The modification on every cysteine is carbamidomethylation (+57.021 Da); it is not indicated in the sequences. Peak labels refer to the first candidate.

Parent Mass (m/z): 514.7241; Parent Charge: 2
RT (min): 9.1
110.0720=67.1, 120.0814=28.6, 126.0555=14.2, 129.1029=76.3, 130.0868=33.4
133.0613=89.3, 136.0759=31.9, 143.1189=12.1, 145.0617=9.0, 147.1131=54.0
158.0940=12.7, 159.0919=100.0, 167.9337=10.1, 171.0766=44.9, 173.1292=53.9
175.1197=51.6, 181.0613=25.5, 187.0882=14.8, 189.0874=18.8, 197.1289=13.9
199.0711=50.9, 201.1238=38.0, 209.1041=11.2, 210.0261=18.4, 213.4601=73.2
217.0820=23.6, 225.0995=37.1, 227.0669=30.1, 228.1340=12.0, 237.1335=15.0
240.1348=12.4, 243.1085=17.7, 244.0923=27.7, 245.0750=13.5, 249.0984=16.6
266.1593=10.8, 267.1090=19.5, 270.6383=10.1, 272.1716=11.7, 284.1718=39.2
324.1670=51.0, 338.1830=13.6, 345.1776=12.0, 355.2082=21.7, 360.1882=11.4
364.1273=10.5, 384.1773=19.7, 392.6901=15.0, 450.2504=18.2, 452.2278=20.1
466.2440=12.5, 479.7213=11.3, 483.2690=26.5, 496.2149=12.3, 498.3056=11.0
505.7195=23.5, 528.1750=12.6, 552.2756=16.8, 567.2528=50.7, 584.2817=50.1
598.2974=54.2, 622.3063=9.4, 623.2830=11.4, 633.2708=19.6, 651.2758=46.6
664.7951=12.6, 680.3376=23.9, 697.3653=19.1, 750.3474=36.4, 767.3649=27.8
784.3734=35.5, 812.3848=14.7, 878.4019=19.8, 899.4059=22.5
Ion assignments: 147.11 = y1 +K | 284.17 = y2 +H | 355.21 = y3 +A | 483.27 = y4 +Q | 598.30 = y5 +D | 784.37 = y6 +W | 392.69 = y6++ | 899.41 = y7 +D | 245.08 = b2 +ED | 129.10 = y1-H2O | 130.09 = y1-NH3 | 266.16 = y2-H2O | 338.18 = y3-NH3 | 466.24 = y4-NH3 | 384.18 = y6-NH3++ | 227.07 = b2-H2O | 528.18 = b4-H2O | 217.08 = a2 | 505.72 = precursor-H2O++ | 110.07 = imm. H | 159.09 = imm. W
Peptide call: EDWDQAHK
Chance of being right: 99%
Competing matches: none
Explained intensity: 35%
Bonds covered: 7 of 7
Source protein: Aminopeptidase NAALADL1 (naaladl1, A2BGQ8)
Residues: 713-720
Order not fixed by the main ion series: none

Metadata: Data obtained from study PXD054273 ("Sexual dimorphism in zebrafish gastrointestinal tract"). The biological source of the sample is Danio rerio. GI tract homogenized in 1% SDS with sonication; proteins run ~2 cm into 12% SDS-PAGE, in-gel reduction, alkylation and trypsin digestion; peptides extracted with formic acid/acetonitrile; label-free LC-MS/MS on Q Exactive HF. Conditions of this sample: material: gastrointestinal tract. The digest was prepared with trypsin. Mass spectrometer Q Exactive HF, fragmentation HCD.